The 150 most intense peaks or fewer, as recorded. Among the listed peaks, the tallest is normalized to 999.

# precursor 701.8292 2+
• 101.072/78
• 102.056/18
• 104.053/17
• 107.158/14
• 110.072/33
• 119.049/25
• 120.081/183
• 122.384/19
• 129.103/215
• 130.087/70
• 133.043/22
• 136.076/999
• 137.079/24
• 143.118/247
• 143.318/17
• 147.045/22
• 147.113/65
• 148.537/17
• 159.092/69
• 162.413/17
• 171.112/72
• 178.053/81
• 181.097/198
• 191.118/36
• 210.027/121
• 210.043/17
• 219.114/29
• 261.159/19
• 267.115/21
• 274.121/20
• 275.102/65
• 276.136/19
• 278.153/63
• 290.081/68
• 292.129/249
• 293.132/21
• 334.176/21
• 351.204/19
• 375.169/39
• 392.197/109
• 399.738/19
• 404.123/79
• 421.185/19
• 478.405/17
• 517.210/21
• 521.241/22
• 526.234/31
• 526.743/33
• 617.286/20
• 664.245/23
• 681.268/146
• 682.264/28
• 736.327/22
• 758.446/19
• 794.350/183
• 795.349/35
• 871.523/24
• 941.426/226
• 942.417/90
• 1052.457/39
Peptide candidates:
- GIYQFLC(+57.02)ENMK 99%
Chemical formula: C62H95N15O18S2 | Mass error: +1.2 ppm | Cleavages seen: 9 of 10 | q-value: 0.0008 | Precursor neutral mass: 1401.644 Da
Annotation: 147.113 = y1 | 278.153 = y2 | 392.197 = y3 | 521.241 = y4 | 681.268 = y5 | 794.350 = y6 | 941.426 = y7 | 171.112 = b2 | 334.176 = b3 | 129.103 = y1-H2O | 130.087 = y1-NH3 | 375.169 = y3-NH3 | 664.245 = y5-NH3 | 1052.457 = y8-NH3 | 526.234 = y8-H2O^2 | 143.118 = a2 | 261.159 = internal FL | 274.121 = internal LC(+57.02) | 276.136 = internal QF | 290.081 = internal C(+57.02)E | 292.129 = internal YQ | 404.123 = internal C(+57.02)EN | 517.210 = internal LC(+57.02)EN | 101.072 = imm Q | 102.056 = imm E | 104.053 = imm M | 120.081 = imm F | 133.043 = imm C(cam) | 136.076 = imm Y | 137.079 = imm Y+i | 293.132 = internal YQ+i | 795.349 = y6+i

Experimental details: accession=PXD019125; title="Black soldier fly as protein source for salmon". Sample: Salmo salar. The digest was prepared with trypsin. Fragmentation by HCD; spectra measured on Q Exactive.